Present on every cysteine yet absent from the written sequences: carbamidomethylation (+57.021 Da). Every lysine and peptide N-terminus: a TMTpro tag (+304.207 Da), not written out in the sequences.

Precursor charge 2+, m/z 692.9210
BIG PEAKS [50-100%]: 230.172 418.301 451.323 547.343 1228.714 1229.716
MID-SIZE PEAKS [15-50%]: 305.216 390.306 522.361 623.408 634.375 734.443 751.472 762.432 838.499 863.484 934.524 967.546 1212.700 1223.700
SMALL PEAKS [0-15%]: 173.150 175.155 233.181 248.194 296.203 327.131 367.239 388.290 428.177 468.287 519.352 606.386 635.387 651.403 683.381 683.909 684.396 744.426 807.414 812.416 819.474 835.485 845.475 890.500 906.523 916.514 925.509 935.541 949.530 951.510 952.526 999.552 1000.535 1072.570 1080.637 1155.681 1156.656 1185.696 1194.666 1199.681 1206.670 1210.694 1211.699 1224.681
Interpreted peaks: 451.323 = y1 +K, 522.361 = y2 +A, 623.408 = y3 +T, 751.472 = y4 +Q, 838.499 = y5 +S, 967.546 = y6 +E, 418.301 = b1 +I, 547.343 = b2 +E, 634.375 = b3 +S, 762.432 = b4 +Q, 863.484 = b5 +T, 934.524 = b6 +A, 734.443 = y4-NH3, 949.530 = y6-H2O, 744.426 = b4-H2O, 845.475 = b5-H2O, 916.514 = b6-H2O, 390.306 = a1, 519.352 = a2, 606.386 = a3, 835.485 = a5, 906.523 = a6, 683.909 = p-H2O²⁺, 305.216 = intact tag
Sequence: IESQTAK [very strong, 99%]
Molecular formula: C48[13C]14H107N11[15N]4O19
Bonds covered: 6 of 6
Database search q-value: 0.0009
Protein match: Ankyrin-2 (Ank2, Q8C8R3)
Position in protein: 2010-2016
Precursor neutral mass: 1383.827 Da
Residues whose order the peaks leave open: none

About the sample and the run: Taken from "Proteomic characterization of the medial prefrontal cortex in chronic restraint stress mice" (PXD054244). Origin (species): Mus musculus. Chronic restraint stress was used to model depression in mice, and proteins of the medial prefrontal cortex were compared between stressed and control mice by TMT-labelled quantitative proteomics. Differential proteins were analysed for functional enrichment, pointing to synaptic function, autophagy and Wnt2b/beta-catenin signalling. The sample: material: medial prefrontal cortex. Protease used: trypsin. Acquisition was done on Orbitrap Fusion Lumos.